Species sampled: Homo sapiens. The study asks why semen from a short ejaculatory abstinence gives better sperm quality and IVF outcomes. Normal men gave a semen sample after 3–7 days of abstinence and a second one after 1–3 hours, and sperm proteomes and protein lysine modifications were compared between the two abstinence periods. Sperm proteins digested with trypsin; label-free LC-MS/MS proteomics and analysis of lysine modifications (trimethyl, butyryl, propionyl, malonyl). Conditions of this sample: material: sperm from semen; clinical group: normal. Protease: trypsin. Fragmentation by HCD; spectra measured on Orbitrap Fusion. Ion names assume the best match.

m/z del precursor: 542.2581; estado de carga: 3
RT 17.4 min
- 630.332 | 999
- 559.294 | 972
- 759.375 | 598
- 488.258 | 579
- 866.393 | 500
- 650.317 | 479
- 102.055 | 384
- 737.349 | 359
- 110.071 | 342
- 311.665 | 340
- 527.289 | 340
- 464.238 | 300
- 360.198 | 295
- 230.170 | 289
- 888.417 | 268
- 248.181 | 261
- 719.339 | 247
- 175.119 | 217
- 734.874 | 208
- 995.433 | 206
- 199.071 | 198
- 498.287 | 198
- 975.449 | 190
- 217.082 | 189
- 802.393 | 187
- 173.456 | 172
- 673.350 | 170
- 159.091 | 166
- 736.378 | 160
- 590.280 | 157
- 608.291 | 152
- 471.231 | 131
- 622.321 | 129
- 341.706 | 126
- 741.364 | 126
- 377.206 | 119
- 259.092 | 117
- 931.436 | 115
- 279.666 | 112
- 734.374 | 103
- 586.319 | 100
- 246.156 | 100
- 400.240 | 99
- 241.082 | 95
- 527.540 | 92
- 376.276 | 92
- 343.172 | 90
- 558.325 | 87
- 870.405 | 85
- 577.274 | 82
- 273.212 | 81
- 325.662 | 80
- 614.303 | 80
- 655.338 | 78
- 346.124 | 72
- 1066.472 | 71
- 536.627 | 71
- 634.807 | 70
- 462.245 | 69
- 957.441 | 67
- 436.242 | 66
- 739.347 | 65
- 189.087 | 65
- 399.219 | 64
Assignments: 630.33 (y6) | 559.29 (y5) | 759.38 (y7) | 488.26 (y4) | 866.39 (b5) | 650.32 (b3) | 102.06 (imm(E)) | 737.35 (b4) | 464.24 (b2) | 360.20 (y3) | 230.17 (cleaved tag) | 888.42 (y8) | 719.34 (b4-H2O) | 175.12 (y1) | 995.43 (b6) | 199.07 (internal-SE-H2O) | 975.45 (y9) | 217.08 (internal-SE) | 802.39 (b5-CH4SO) | 673.35 (b4-CH4SO) | 159.09 (imm(W)) | 471.23 (y4-NH3) | 622.32 (a3) | 741.36 (y7-H2O) | 377.21 (b1) | 259.09 (internal-EE) | 931.44 (b6-CH4SO) | 586.32 (b3-CH4SO) | 246.16 (y2) | 400.24 (b2-CH4SO) | 241.08 (internal-EE-H2O) | 343.17 (y3-NH3) | 870.41 (y8-H2O) | 346.12 (internal-SEE) | 1066.47 (b7) | 957.44 (y9-H2O) | 436.24 (a2) | 189.09 (internal-SE-CO)
Proposed sequence: (+229.16)-M(+15.99)SWSEEAAQNAR (almost certain)
Modifications: a TMT 6/10/11-plex tag on the N-terminus and oxidation on M1
Calculated monoisotopic mass: 1623.7514 Da
Intensity explained: 72%
Backbone bonds with an ion: 11 of 11
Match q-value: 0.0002
Protein match: Cysteine-rich secretory protein 1 (CRISP1, P54107)
Organism: Homo sapiens
Measured neutral mass: 1623.752 Da
Order not shown by the fragments: none